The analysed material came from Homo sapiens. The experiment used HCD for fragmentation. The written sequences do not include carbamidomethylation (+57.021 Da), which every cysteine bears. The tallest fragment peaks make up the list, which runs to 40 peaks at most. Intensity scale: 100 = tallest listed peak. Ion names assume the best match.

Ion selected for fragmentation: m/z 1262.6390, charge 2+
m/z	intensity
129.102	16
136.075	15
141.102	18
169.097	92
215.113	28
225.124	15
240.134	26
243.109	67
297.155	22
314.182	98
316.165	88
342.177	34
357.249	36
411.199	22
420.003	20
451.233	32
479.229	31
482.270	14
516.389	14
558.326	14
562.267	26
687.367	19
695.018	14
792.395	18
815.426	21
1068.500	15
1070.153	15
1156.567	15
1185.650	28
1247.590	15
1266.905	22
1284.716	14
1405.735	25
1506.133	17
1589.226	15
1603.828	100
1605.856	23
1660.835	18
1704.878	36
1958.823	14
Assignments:
- y16, 1603.828
- a5, 314.182
- int PAF, 316.165
- b4, 243.109
- y17, 1704.878
- y3, 357.249
- b5, 342.177
- int PAFY, 479.229
- a4, 215.113
- y12, 1185.650
- y14, 1405.735
- y8, 815.426
- y7, 687.367
- y1-18, 129.102
- imm(Y), 136.075
- y6, 558.326
Candidate: GGAGVPAFYTPTGYGTLVQEGGSPIK, probability 0.90
PTMs: none
Elemental formula: C115H174N28O36
Explained intensity: 56%
Bonds covered: 10 of 25
Measured neutral mass: 2523.263 Da
Residues whose order the peaks leave open: G1-G4, P6-Y9, P11-T12, G13-Y14, G15-V18, G21-S23, P24-K26